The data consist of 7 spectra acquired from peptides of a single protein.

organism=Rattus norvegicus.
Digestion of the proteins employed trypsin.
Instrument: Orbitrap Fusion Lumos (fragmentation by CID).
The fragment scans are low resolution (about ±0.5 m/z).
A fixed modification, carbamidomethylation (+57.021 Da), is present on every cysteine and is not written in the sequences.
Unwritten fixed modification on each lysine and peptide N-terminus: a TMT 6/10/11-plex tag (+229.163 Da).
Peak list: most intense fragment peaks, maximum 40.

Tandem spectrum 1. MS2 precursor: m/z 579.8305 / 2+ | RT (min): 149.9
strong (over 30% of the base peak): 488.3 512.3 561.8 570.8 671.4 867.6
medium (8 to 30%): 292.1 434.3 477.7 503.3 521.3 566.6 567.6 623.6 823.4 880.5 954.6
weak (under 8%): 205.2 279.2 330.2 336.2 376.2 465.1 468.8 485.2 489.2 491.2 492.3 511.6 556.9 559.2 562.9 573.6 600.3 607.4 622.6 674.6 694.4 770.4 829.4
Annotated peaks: y2 at 205.2 | y3 at 292.1 | y5 at 488.3 | y5 13C at 489.2 | precursor-H2O²⁺ at 570.8 | b4 at 600.3 | b5 at 671.4 | b7 at 867.6 | b8 at 954.6
First choice: VGVDAPVSSV (confident, 99%)

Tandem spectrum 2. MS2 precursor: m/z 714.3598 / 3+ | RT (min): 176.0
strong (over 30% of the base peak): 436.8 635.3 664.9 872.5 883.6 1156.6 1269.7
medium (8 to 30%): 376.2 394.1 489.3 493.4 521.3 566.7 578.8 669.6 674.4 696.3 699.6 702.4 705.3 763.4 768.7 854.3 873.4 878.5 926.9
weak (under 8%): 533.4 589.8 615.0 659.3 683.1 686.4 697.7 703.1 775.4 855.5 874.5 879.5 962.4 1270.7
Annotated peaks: y3 at 376.2 | y8²⁺ at 436.8 | y4 at 489.3 | y9²⁺ at 493.4 | b7²⁺ at 521.3 | b8²⁺ at 578.8 | b9²⁺ at 635.3 | y6 at 674.4 | b5 or y13²⁺ at 763.4 | y7 at 775.4 | y8 at 872.5 | y8 13C at 873.4 | b6 at 878.5 | b6 13C at 879.5 | b14²⁺ at 883.6 | b15²⁺ at 926.9 | b8 at 1156.6 | b9 at 1269.7 | b9 13C at 1270.7
First choice: TVDAFDYDLPTGQISNR (confident, 99%)

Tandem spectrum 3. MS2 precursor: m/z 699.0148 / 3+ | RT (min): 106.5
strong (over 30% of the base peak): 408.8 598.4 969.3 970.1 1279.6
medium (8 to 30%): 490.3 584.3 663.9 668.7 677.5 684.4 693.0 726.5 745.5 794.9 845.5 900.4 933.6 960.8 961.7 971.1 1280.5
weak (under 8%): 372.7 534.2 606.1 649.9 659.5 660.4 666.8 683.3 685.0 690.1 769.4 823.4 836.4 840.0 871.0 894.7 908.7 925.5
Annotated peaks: b4²⁺ at 408.8 | b5²⁺ or y4-NH3 at 490.3 | b6²⁺ at 534.2 | b7²⁺ at 598.4 | b8²⁺ at 663.9 | b3-NH3 at 684.4 | b9²⁺ at 745.5 | y6 at 769.4 | b10²⁺ at 794.9 | b11²⁺ at 845.5 | y7 at 900.4 | b12²⁺ at 925.5 | y10 at 1279.6 | y10 13C at 1280.5
First choice: GGKDYSEMYVTCAR (confident, 99%)

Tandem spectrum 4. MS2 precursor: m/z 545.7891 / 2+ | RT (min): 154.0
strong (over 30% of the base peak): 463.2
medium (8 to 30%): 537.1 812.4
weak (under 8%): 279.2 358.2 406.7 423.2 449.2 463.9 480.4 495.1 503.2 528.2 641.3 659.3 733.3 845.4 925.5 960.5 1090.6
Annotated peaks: y2 at 279.2 | b1 at 358.2 | y5-H2O at 503.2 | precursor-H2O²⁺ at 537.1 | b4 at 641.3 | y7 at 733.3 | b6 at 812.4 | b7 at 925.5
First choice: QPDAGNIF (confident, 99%)

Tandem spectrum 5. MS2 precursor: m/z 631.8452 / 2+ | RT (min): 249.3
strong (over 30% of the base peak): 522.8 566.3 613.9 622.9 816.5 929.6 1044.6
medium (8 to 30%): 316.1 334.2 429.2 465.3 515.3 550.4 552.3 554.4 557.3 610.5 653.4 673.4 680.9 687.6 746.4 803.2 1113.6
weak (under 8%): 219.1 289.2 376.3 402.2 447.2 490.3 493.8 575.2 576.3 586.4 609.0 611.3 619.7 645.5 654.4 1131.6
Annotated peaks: y2 at 219.1 | y3-H2O at 316.1 | y3 at 334.2 | y4-H2O at 429.2 | y4 at 447.2 | b2 at 490.3 | y5 at 610.5 | precursor-H2O²⁺ at 622.9 | b3 at 653.4 | b3 13C at 654.4 | b4 at 816.5 | b5 at 929.6 | b6 at 1044.6 | b7-H2O at 1113.6 | b7 at 1131.6
First choice: IFYYIDSL (confident, 99%)

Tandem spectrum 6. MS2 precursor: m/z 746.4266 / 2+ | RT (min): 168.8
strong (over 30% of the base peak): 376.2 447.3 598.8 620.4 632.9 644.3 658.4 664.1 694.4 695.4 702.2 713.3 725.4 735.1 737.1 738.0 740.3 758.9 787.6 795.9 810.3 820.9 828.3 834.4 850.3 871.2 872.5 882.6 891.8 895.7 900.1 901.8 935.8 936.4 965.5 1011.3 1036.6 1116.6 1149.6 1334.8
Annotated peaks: y1 at 376.2 | y3 at 620.4 | b4 at 658.4 | precursor-H2O²⁺ at 737.1 | y5 at 834.4 | b6 at 872.5 | y6 at 965.5 | y7 at 1036.6 | b8 at 1116.6 | y8 at 1149.6
First choice: ILAMVDEDK (confident, 99%)

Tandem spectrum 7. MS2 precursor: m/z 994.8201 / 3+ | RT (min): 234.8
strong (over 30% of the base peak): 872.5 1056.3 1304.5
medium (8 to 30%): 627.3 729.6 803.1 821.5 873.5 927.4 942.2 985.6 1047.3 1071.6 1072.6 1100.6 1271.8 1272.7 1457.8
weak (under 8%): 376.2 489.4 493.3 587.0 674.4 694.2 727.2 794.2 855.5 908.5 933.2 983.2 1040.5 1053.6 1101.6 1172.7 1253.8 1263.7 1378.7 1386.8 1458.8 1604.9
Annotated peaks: y3 at 376.2 | y4 at 489.4 | y9²⁺ at 493.3 | b8²⁺ at 587.0 | y6 at 674.4 | b11²⁺ at 729.6 | b12-H2O²⁺ at 794.2 | b12²⁺ at 803.1 | b5 at 821.5 | y8-NH3 at 855.5 | y8 at 872.5 | y8 13C at 873.5 | b6 at 908.5 | b14-H2O²⁺ at 933.2 | b14²⁺ at 942.2 | y9 at 985.6 | b16-H2O²⁺ at 1047.3 | b7-H2O at 1053.6 | b16²⁺ at 1056.3 | b7 at 1071.6 | b7 13C at 1072.6 | y10 at 1100.6 | y10 13C at 1101.6 | b8 at 1172.7 | b9-H2O at 1253.8 | y11 at 1263.7 | b9 at 1271.8 | b9 13C at 1272.7 | b21²⁺ at 1304.5 | y12 at 1378.7 | b10 at 1386.8 | b11 at 1457.8 | b11 13C at 1458.8 | b12 at 1604.9
First choice: YIDSLSYTVDAFDYDLPTGQISNR (confident, 99%)

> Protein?
Regucalcin (Rgn, Q03336).

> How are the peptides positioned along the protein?
VGVDAPVSSV (52-61), ILAMVDEDK (89-97), IFYYIDSL (164-171), YIDSLSYTVDAFDYDLPTGQISNR (167-190), TVDAFDYDLPTGQISNR (174-190), GGKDYSEMYVTCAR (251-264), QPDAGNIF (275-282).

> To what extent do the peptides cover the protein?
Covered residues: 68/299 (23%).